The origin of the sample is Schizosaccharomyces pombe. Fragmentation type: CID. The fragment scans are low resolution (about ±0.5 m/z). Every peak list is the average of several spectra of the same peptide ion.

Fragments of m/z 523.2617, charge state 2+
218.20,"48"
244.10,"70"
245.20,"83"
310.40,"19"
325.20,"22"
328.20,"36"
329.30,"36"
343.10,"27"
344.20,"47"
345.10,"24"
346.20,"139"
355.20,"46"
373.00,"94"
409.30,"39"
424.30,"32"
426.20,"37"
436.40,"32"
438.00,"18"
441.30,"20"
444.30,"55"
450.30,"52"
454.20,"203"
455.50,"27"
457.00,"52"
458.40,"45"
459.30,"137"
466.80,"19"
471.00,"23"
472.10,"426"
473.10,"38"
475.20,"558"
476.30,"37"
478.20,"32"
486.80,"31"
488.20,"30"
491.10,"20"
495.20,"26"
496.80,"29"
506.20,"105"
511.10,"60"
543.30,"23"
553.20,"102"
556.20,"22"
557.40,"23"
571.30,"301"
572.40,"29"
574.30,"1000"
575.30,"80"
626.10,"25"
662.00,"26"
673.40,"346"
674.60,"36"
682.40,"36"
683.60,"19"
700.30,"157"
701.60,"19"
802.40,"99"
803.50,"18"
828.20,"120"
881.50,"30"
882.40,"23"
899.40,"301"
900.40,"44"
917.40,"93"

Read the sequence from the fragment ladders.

The precursor ion (m/z 523.2617, charge 2+) has a neutral mass of 1044.509 Da.

For the y series, read from the C-terminus and start from water plus a proton (19.018):
y2 218.20: +199.18 = a gap, perhaps A + K/Q
y3 346.20: +128.00 = K/Q
y4 475.20: +129.00 = E
y5 574.30: +99.10 = V
y6 673.40: +99.10 = V
y7 802.40: +129.00 = E
y8 917.40: +115.00 = D
Difference between MH+ and the last y ion: 128.12 = a gap, perhaps K/Q, or A + G

Reading from the N-terminal end, the b series starts at a proton (1.007):
b? 244.10: +243.09 = a gap, perhaps D + K/Q, or E + N, or G + W, or R + S
b? 373.00: +128.90 = E
b? 472.10: +99.10 = V
b? 571.30: +99.20 = V
b? 700.30: +129.00 = E
b? 899.40: +199.10 = a gap, perhaps A + K/Q
Gap between the last b ion and the whole peptide (MH+, less water): 128.11 = K/Q

b 899.40 plus y 218.20 differs from the neutral mass plus two protons by 71.08 = A

Together the steps give [gap 128.12]DEVVE(K/Q)A(K/Q), with each open stretch written as its mass.

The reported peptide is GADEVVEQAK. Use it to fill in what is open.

GA weighs 128.059, for the gap of 128.12.
Total: 1044.509 Da calculated, 1044.509 Da from the precursor.

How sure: 99%
Assignments: 218.20 y2 | 244.10 b3 | 346.20 y3 | 355.20 b4-H2O | 373.00 b4 | 454.20 b5-H2O | 459.30 y8^2+ | 472.10 b5 | 473.10 b5 isotope | 475.20 y4 | 476.30 y4 isotope | 543.30 a6 | 553.20 b6-H2O | 556.20 y5-H2O | 571.30 b6 | 572.40 b6 isotope | 574.30 y5 | 575.30 y5 isotope | 673.40 y6 | 674.60 y6 isotope | 700.30 b7 | 802.40 y7 | 803.50 y7 isotope | 899.40 b9 | 917.40 y8